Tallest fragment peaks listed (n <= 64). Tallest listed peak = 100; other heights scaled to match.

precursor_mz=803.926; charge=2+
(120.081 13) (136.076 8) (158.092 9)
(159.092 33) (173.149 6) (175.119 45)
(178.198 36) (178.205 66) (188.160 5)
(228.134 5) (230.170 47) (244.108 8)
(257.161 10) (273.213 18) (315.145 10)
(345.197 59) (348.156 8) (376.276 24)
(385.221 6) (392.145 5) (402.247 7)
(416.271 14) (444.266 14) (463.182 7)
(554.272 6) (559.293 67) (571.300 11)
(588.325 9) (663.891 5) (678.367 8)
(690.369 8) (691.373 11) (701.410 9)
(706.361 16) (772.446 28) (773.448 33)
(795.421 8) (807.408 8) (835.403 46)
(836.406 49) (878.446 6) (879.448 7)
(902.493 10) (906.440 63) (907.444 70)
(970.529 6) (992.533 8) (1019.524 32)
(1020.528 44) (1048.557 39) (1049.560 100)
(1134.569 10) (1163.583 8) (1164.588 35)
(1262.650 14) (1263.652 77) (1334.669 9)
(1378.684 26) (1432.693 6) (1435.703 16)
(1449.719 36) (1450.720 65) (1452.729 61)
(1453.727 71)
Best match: [TMT6plex]-DVDFEAIWGAVR
P(correct): 0.99
Close rivals: none close
Mods: a TMT 6/10/11-plex tag on the N-terminus
Molecular formula: C71[13C]4H112N17[15N]O21
Monoisotopic mass: 1605.8354 Da
Intensity explained: 47%
Cleavages seen: 9 of 11
Protein: Uricase (Uox, P25688)
Organism: Mus musculus
Observed mass: 1605.837 Da
Peak identities: 907.444: b6 M+1 | 559.293: b3 | 906.440: b6 | 345.197: b1 | 836.406: b5 M+1 | 230.170: tag ion | 835.403: b5 | 175.119: y1 | 1048.557: y9 | 159.092: immonium W | 1019.524: b7 | 772.446: y7 | 706.361: b4 | 416.271: a2 | 444.266: b2 | 120.081: immonium F | 571.300: y5-NH3 | 257.161: y2-NH3 | 315.145: int WGA | 701.410: y6 | 588.325: y5 | 158.092: y1-NH3 | 1163.583: y10 | 678.367: a4 | 348.156: int FEA | 807.408: a5 | 463.182: int DFEA | 402.247: y4 | 878.446: a6 | 385.221: y4-NH3 | 228.134: int GAV | 392.145: int DFE

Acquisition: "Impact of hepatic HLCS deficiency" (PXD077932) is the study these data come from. Taxonomy: Mus musculus. Sample conditions: run type: fraction series; material: liver; genotype: Hlcs floxed; time: 24 h fasted; tmt mix: eGFP-injected control and iCre-injected Hlcs liver knockout; fraction: 7. The digestion used trypsin. The mass spectrometer used was Orbitrap Fusion Lumos, with HCD as the fragmentation method.